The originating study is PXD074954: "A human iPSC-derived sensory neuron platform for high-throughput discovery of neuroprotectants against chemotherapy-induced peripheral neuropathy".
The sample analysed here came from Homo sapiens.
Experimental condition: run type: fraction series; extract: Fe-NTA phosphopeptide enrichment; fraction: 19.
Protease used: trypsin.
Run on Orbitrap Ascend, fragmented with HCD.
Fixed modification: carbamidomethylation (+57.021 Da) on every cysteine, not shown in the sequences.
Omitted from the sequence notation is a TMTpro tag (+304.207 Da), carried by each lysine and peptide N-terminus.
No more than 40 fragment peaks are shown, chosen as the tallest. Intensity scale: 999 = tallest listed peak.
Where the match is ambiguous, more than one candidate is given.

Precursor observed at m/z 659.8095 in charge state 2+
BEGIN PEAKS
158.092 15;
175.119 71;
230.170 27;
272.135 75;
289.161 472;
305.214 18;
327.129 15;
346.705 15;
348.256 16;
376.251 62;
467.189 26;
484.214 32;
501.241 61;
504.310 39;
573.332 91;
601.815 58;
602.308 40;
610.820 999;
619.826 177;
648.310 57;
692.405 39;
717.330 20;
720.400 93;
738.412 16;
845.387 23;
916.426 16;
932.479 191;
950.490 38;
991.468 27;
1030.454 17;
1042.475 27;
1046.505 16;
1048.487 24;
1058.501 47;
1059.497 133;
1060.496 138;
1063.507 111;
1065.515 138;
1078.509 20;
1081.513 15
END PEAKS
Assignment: AQS(+79.97)FPDNR, probability 99%
Mods: phosphorylation on S3
Chemical formula: C47[13C]7H85N14[15N]2O20P
Monoisotopic mass: 1317.6039 Da
Mass error: +0.4 ppm
Matched intensity: 67%
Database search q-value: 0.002
Source protein: Mitogen-activated protein kinase kinase kinase 3 (MAP3K3, Q99759)
Order not fixed by the main ion series: P5-D6
Annotated peaks: 158.092 = y1-NH3; 175.119 = y1; 272.135 = y2-NH3; 289.161 = y2; 305.214 = tag ion; 327.129 = internal-PDN; 348.256 = a1; 376.251 = b1; 484.214 = y4-NH3; 501.241 = y4; 504.310 = b2; 573.332 = b3-H3PO4; 610.820 = precursor-H3PO4^2+; 648.310 = y5; 717.330 = y6-H3PO4; 720.400 = b4-H3PO4; 845.387 = y7-H3PO4; 932.479 = b6-H3PO4; 1030.454 = b6